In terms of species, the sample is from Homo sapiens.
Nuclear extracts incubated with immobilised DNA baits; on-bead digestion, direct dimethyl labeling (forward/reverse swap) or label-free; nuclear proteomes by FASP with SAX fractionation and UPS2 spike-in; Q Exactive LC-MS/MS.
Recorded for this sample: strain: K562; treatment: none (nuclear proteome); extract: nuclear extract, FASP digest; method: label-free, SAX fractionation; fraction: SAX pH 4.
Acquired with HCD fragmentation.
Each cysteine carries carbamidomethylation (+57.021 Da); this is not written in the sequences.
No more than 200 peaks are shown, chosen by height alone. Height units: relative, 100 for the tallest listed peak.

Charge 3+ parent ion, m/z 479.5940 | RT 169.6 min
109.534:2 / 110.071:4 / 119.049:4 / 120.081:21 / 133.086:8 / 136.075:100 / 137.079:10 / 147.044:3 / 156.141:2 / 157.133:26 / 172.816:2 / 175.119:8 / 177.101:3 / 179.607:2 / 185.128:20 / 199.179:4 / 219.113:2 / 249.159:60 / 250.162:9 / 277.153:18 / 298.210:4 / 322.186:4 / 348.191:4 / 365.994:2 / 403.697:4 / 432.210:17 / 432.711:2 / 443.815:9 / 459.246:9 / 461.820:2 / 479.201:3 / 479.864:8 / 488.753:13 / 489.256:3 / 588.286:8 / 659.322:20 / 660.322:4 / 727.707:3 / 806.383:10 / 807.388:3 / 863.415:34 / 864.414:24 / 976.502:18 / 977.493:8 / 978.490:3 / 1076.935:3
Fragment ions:
- 175.119: y_1
- 322.186: y_2
- 459.246: y_3
- 588.286: y_4
- 659.322: y_5
- 806.383: y_6
- 403.697: y_6++
- 863.415: y_7
- 432.210: y_7++
- 976.502: y_8
- 488.753: y_8++
- 277.153: b_2
- 348.191: b_3
- 249.159: a_2
- 157.133: internal LA-CO
- 185.128: internal LA
- 219.113: internal FA
- 298.210: internal LAL
- 110.071: H immonium
- 120.081: F immonium
- 136.075: Y immonium
- 137.079: Y immonium 13C
- 250.162: a_2 13C
- 432.711: y_7++ 13C
- 489.256: y_8++ 13C
- 660.322: y_5 13C
- 807.388: y_6 13C
- 864.414: y_7 13C
Peptide call: YLALLGFAEHFR
Certainty: firm
Formula: C70H101N17O16 | Calculated mass: 1435.7612 Da | Error: -0.7 ppm | Bond coverage: 10 of 11 | From protein: MAU2 chromatid cohesion factor homolog (MAU2, Q9Y6X3) | Position in protein: 26-37